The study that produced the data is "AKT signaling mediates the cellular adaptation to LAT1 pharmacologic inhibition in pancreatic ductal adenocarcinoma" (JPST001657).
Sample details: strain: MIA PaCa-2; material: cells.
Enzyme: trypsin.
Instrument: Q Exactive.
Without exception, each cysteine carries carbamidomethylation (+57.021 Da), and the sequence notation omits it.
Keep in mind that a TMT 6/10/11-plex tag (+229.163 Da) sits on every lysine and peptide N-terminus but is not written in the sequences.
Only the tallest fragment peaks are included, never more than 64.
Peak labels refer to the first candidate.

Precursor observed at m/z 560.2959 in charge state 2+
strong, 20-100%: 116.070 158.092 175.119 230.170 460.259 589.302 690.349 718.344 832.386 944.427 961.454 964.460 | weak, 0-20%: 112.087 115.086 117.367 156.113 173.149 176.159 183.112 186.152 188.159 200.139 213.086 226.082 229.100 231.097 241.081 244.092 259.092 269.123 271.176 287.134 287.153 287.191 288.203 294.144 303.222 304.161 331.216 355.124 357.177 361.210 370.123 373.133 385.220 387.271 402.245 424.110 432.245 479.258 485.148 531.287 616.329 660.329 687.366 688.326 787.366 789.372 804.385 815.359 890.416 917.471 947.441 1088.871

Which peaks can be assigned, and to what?
- 175.12: y1
- 288.20: y2
- 402.25: y3
- 531.29: y4
- 660.33: y5
- 789.37: y6
- 331.22: b1
- 460.26: b2
- 589.30: b3
- 718.34: b4
- 832.39: b5
- 158.09: y1-NH3
- 271.18: y2-NH3
- 385.22: y3-NH3
- 815.36: b5-NH3
- 303.22: a1
- 690.35: a4
- 226.08: internal EN-H2O
- 231.10: internal EE-CO
- 241.08: internal EE-H2O
- 244.09: internal EN
- 259.09: internal EE
- 355.12: internal EEN-H2O
- 357.18: internal ENL
- 373.13: internal EEN
- 112.09: imm R-NH3
- 230.17: cleaved tag

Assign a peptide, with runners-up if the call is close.
1. TEEENLR (prob. 99%)

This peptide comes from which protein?
Cellular tumor antigen p53 (TP53, P04637), residues 284 to 290.

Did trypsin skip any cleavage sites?
Zero.

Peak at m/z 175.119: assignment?
The ion y1 accounts for m/z 175.119: the last residue (R), charge 1+.